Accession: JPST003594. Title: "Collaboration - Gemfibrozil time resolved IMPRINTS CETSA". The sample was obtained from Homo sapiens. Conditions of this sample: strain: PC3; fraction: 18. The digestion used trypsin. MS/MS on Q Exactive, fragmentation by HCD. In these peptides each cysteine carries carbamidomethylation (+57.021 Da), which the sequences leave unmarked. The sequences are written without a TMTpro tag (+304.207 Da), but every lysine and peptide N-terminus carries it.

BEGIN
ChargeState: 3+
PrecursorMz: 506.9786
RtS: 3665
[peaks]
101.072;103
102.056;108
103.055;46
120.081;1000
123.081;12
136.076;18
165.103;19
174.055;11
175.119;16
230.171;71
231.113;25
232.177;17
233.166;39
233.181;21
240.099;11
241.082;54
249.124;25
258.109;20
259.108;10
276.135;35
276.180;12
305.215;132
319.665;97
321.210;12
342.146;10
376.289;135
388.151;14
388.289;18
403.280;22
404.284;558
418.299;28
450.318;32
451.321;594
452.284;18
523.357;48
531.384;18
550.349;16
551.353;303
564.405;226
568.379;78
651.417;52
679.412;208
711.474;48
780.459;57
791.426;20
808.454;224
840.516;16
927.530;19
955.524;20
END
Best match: VFQEFIK
Estimated confidence: 0.99
Formula: C61[13C]14H117N11[15N]4O17 | Precursor error: +2.4 ppm | Bonds covered: 6 of 6 | Observed mass: 1517.914 Da
Labelled peaks:
mz,ion
451.321,y1 +K
564.405,y2 +I
711.474,y3 +F
840.516,y4 +E
404.284,b1 +V
551.353,b2 +F
679.412,b3 +Q
808.454,b4 +E
955.524,b5 +F
791.426,b4-NH3
376.289,a1
523.357,a2
651.417,a3
780.459,a4
927.530,a5
240.099,int. QE-H2O
258.109,int. QE
276.135,int. FQ
101.072,immonium Q
102.056,immonium E
120.081,immonium F
305.215,tag ion